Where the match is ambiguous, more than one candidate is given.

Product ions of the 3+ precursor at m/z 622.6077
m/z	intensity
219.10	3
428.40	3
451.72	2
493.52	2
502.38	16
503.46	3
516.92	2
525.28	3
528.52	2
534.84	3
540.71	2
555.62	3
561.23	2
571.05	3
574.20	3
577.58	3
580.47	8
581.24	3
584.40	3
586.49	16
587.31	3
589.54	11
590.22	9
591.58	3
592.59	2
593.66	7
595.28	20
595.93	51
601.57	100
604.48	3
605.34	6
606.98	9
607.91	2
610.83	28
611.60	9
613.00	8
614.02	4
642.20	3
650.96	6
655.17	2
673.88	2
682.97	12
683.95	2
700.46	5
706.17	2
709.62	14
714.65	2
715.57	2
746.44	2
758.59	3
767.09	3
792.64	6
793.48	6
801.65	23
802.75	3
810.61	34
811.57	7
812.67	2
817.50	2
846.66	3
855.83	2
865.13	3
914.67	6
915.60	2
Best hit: not identified

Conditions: Origin (species): Trypanosoma brucei. The sample: material: cell lysate; treatment: affinity pull-down with TbUMSBP2 bait; extract: high-salt eluate, SDS-PAGE gel band, tryptic digest. The sample was digested using trypsin. Acquired on LTQ Orbitrap with CID. Fragments were measured at unit resolution, so match them within 0.5 m/z.